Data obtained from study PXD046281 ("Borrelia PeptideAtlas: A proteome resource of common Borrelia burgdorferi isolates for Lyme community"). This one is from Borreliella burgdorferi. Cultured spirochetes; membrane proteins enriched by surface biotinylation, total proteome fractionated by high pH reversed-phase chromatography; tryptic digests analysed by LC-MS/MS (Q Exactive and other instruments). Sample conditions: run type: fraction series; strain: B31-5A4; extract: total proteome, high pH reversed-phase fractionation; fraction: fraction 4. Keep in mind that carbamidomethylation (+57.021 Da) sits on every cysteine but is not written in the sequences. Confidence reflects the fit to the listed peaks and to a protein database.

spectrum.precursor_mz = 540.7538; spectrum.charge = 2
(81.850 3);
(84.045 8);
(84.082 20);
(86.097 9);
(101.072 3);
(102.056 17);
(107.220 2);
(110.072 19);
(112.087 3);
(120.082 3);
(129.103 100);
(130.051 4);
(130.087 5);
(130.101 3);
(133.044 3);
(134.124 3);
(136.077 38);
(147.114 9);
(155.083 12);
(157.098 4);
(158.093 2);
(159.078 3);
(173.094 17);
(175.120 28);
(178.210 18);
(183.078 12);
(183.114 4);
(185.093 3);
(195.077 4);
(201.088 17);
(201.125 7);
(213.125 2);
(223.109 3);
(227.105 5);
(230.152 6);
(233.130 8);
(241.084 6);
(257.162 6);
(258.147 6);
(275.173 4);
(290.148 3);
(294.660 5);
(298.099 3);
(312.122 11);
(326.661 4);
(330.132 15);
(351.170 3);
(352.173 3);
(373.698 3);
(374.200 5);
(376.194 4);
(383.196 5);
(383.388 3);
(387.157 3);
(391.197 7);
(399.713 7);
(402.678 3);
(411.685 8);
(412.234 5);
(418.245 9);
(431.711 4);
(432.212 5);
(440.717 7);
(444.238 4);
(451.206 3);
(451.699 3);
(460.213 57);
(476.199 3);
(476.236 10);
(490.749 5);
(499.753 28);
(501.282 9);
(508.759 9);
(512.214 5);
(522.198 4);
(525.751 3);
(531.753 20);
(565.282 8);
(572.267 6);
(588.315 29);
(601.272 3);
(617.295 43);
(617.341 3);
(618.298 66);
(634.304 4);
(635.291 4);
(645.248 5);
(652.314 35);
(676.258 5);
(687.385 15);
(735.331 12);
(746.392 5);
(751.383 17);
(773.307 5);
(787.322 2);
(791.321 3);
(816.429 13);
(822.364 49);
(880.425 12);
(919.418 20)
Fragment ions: y(1) (175.120), y(2) (290.148), y(3) (418.245), y(4) (565.282), y(5) (652.314), y(5)^2 (326.661), y(6) (751.383), y(6)^2 (376.194), y(7) (880.425), y(7)^2 (440.717), y(8)^2 (476.236), b(2) (201.088), b(3) (330.132), y(1)-NH3 (158.093), y(4)-CH4SO (501.282), y(5)-CH4SO (588.315), y(5)-H2O (634.304), y(5)-NH3 (635.291), y(5)-CH4SO^2 (294.660), y(6)-CH4SO (687.385), y(7)-CH4SO (816.429), y(7)-H2O^2 (431.711), y(8)-CH4SO^2 (444.238), b(2)-H2O (183.078), b(3)-H2O (312.122), a(1) (102.056), a(2) (173.094), precursor-CH4SO^2 (508.759), precursor-H2O^2 (531.753), E-H2O immonium (84.045), K-NH3 immonium (84.082), R-NH3 immonium (112.087)
What it could be:
- EAEVSM[Oxidation]KDR: 99%
Theoretical neutral mass: 1079.4917 Da | Share of listed intensity explained: 35% | Cleavages seen: 8 of 8